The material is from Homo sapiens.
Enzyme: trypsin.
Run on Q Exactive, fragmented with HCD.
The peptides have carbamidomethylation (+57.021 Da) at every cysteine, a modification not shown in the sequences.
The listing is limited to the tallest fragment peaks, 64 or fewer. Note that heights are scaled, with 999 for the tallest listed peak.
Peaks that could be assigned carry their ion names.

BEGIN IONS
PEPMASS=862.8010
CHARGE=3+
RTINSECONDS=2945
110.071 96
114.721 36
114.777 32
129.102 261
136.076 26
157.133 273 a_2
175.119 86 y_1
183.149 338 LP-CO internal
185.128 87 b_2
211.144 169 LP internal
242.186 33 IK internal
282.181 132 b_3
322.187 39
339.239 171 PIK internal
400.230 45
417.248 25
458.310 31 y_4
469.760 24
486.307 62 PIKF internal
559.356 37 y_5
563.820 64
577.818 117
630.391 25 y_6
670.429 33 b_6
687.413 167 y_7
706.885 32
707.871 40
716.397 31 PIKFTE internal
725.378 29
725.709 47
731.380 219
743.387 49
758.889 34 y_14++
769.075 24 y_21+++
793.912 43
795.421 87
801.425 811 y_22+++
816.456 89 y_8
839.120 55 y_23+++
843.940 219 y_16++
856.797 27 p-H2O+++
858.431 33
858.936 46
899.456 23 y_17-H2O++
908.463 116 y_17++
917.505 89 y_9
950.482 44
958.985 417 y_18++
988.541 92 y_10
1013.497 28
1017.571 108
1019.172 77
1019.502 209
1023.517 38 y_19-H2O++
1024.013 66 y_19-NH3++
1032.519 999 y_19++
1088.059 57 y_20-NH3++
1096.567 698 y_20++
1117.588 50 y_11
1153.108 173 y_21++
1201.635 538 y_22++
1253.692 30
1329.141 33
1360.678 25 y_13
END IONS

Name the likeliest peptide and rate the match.
ALPIKFTEGLRNEEATEGATAVLR (99%)